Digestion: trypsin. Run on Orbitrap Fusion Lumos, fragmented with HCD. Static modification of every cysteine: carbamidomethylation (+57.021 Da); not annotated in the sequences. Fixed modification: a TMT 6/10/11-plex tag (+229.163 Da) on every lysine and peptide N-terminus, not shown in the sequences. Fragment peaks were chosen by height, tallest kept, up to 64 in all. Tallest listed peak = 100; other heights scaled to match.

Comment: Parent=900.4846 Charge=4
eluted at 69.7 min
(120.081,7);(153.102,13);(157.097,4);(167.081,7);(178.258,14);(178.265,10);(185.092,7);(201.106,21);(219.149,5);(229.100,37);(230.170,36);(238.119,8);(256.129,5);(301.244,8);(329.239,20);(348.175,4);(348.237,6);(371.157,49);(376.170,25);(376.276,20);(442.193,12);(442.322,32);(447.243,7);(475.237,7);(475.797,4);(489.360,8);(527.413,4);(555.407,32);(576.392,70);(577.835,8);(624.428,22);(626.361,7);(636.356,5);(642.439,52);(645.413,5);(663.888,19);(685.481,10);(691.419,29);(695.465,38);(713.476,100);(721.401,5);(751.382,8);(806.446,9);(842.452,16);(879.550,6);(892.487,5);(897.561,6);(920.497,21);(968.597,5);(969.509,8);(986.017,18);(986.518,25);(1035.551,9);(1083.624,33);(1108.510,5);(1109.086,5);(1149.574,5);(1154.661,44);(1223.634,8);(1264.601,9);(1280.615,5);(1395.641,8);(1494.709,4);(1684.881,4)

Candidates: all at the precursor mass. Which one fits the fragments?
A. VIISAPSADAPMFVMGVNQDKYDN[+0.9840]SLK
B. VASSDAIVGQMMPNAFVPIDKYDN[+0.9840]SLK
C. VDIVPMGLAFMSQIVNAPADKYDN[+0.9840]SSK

Selected: A, VIISAPSADAPMFVMGVNQDKYDN[+0.9840]SLK. A count of matched b and y ions gives 22 for A, 9 for B and 2 for C.

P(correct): 99%
Explained peaks: 376.276: y1; 489.360: y2; 576.392: y3; 691.419: y4; 806.446: y5; 969.509: y6; 663.888: y7++; 721.401: y8++; 842.452: y10++; 920.497: y12++; 986.017: y13++; 1035.551: y14++; 1109.086: y15++; 329.239: b1; 442.322: b2; 555.407: b3; 642.439: b4; 713.476: b5; 897.561: b7; 968.597: b8; 1083.624: b9; 1154.661: b10; 624.428: b4-H2O; 695.465: b5-H2O; 879.550: b7-H2O; 301.244: a1; 527.413: a3; 685.481: a5; 157.097: internal-GV; 167.081: internal-PS-H2O; 185.092: internal-PS; 201.106: internal-PM-CO; 229.100: internal-PM; 238.119: internal-SAP-H2O; 256.129: internal-SAP; 371.157: internal-PSAD; 376.170: internal-PMF; 442.193: internal-PSADA; 475.237: internal-PMFV; 636.356: internal-DKY; 751.382: internal-DKYD; 120.081: immonium F; 230.170: intact tag; 986.518: y13++ isotope